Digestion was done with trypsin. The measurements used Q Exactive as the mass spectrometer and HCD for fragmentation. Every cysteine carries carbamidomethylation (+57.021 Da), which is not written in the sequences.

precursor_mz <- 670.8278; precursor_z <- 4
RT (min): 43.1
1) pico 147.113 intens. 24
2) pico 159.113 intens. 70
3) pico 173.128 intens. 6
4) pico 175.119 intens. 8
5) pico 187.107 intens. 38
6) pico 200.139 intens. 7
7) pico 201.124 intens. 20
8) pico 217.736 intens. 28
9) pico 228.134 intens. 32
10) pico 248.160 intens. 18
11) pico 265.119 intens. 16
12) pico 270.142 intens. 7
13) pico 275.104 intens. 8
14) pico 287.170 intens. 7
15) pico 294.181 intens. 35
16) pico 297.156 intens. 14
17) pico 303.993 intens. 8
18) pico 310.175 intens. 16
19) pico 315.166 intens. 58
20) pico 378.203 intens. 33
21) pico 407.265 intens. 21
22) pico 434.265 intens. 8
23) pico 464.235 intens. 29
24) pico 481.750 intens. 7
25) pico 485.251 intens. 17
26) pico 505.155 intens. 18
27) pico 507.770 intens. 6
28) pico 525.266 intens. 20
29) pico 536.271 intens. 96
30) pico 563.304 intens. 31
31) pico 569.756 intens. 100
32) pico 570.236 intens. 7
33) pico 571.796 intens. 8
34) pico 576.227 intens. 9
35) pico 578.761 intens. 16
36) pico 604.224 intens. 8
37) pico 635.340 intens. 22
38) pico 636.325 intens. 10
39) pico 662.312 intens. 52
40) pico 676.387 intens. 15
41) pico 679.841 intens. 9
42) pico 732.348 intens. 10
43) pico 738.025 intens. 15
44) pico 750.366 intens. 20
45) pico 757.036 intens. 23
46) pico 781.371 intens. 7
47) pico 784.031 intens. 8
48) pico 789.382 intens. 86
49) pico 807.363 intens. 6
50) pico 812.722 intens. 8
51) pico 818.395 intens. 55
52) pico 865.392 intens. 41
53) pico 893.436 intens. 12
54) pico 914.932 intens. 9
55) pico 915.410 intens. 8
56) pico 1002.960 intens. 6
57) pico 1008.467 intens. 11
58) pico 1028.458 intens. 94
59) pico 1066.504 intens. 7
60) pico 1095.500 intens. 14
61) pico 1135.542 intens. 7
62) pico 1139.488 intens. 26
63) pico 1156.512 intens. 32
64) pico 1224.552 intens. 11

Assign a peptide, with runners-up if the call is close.
GGLSPGPSAKPEHLQESN(+0.98)GCLVSETK (0.98)

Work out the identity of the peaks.
  147.113 y1
  248.160 y2
  464.235 y4
  563.304 y5
  676.387 y6
  893.436 y8
  1008.467 y9
  1095.500 y10
  1224.552 y11
  914.932 y16++
  738.025 y20+++
  757.036 y21+++
  789.382 y22+++
  818.395 y23+++
  228.134 b3
  315.166 b4
  1002.960 b20++
  297.156 b4-H2O
  200.139 a3
  287.170 a4

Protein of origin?
Starch-binding domain-containing protein 1 (STBD1, E1BAJ4), residues 55 to 80.